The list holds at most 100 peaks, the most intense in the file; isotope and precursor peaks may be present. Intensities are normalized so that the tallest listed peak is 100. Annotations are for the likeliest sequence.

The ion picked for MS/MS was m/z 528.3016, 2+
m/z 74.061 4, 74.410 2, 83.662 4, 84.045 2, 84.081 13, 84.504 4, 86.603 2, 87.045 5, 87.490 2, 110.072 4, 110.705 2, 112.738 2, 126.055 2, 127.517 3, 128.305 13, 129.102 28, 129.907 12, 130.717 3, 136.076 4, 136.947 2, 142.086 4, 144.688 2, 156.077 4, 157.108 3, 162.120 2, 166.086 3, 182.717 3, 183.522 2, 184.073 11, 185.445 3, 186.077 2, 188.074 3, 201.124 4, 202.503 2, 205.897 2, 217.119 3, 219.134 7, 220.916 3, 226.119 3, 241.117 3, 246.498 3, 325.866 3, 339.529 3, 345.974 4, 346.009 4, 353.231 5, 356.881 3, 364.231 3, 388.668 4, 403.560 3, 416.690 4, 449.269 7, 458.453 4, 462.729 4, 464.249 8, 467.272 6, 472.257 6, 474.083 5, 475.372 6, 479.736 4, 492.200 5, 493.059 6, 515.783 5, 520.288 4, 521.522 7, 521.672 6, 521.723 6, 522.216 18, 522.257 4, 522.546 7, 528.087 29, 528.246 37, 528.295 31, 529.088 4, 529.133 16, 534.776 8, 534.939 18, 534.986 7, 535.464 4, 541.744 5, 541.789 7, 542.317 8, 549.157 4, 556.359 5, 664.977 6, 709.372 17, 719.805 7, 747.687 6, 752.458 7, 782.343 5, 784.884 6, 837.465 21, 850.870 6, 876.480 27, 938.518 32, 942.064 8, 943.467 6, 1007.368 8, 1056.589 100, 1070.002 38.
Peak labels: b8 = 938.518 | b7 = 837.465 | b6 = 709.372 | imm K-17 = 84.081 | b4-18 = 449.269 | y2 = 219.134 | b4 = 467.272 | b3 = 353.231 | imm T = 74.061 | y2-18 = 201.124 | imm Q-17 = 84.045
Best hit: RPVNQNKTV
How sure: high
Mods: none | Formula: C44H78N16O14 | Calculated mass: 1054.5883 Da | Error: +0.3 ppm | Bond coverage: 5 of 8 | Taxon: Homo sapiens

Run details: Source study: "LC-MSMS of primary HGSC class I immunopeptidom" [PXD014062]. Taxonomy: Homo sapiens. No digest: the peptides were measured without adding a protease. The mass spectrometer used for acquisition was Q Exactive HF.